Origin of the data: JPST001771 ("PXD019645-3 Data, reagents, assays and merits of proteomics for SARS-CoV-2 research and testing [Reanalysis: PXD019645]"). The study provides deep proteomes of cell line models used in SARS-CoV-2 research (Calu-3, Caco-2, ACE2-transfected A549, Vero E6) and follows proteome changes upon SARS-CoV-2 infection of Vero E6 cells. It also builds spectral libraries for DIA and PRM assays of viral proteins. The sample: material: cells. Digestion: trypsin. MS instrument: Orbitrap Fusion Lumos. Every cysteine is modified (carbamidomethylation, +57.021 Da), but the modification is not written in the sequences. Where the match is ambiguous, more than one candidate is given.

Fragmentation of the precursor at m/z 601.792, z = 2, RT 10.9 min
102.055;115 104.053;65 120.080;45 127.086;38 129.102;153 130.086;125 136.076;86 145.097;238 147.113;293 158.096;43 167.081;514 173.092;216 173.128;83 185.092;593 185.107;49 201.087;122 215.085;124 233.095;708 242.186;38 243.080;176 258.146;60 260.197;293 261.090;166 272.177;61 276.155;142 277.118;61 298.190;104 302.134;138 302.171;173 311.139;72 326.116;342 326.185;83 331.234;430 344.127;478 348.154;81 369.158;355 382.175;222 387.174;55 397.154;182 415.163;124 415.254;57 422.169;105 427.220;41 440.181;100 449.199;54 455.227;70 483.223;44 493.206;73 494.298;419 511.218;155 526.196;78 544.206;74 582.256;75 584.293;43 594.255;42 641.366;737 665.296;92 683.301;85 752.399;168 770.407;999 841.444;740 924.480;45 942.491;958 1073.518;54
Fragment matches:
ion	m/z
a1	102.055
immonium M	104.053
immonium F	120.080
y1-H2O	129.102
y1-NH3	130.086
immonium Y	136.076
int TA-CO	145.097
y1	147.113
int TA	173.092
int AE	201.087
a2	233.095
y2-H2O	242.186
b2-H2O	243.080
y2	260.197
b2	261.090
int EF	277.118
int TAE	302.134
int FY	311.139
y3	331.234
b3-H2O	344.127
int AEF	348.154
int FYA	382.175
b4-H2O	415.163
int EFY-H2O	422.169
int EFY	440.181
int TAEF	449.199
y4	494.298
int AEFY	511.218
b5-H2O	544.206
y5	641.366
y6-H2O	752.399
y6	770.407
y7	841.444
y8-H2O	924.480
y8	942.491
Sequences that fit: {"EMTAEFYALK": 0.99}
Share of listed intensity explained: 71%
Bonds covered: 8 of 9
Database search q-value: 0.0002